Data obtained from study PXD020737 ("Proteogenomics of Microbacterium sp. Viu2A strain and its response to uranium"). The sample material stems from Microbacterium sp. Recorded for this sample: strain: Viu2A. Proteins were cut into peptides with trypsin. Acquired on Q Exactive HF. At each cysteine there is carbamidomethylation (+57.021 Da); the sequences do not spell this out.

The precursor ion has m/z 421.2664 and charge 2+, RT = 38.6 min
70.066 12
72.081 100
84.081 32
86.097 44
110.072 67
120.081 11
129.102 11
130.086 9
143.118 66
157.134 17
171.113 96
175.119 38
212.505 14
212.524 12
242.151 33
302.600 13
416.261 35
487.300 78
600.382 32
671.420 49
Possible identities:
1. VAALAAAVR (0.99)
Modifications: none | Calculated mass: 840.5181 Da | Error: +0.1 ppm | Matched intensity: 74% | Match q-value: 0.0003 | Precursor neutral mass: 840.518 Da | Order not shown by the fragments: V1-A2, A6-V8
Explained peaks:
* 72.08 = imm. V
* 86.10 = imm. L/I
* 143.12 = a(2)+
* 171.11 = b(2)+
* 175.12 = y(1)+
* 242.15 = b(3)+
* 416.26 = y(4)+
* 487.30 = y(5)+
* 600.38 = y(6)+
* 671.42 = y(7)+